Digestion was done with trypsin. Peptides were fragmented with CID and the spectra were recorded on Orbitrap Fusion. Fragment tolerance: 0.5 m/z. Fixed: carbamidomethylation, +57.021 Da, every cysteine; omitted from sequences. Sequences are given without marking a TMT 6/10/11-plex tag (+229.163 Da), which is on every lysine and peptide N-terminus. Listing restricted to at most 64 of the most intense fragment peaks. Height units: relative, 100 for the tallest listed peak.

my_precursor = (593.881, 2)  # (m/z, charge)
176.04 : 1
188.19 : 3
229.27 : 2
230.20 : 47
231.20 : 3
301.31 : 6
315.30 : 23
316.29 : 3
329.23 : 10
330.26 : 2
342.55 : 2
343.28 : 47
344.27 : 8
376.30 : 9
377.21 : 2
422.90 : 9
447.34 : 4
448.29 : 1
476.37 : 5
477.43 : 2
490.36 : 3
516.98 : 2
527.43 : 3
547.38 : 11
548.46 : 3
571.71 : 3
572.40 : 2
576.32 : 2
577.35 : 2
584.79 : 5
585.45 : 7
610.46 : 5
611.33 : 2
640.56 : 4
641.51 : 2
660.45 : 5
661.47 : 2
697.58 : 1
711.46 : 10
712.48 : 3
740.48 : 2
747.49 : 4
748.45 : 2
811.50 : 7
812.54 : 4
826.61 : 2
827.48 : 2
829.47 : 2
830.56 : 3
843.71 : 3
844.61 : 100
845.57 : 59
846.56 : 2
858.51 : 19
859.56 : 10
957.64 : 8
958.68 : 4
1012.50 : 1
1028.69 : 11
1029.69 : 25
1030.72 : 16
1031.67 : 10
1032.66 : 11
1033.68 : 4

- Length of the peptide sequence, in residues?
  Residue count: 7.

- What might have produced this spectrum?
  1) LPSLGNK, 99%

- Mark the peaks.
  376.30 y1
490.36 y2
547.38 y3
660.45 y4
747.49 y5
844.61 y6
422.90 y6 2+
343.28 b1
527.43 b3
640.56 b4
811.50 b6
827.48 y6-NH3
315.30 a1
377.21 y1 M+1
548.46 y3 M+1
661.47 y4 M+1
748.45 y5 M+1
812.54 b6 M+1
845.57 y6 M+1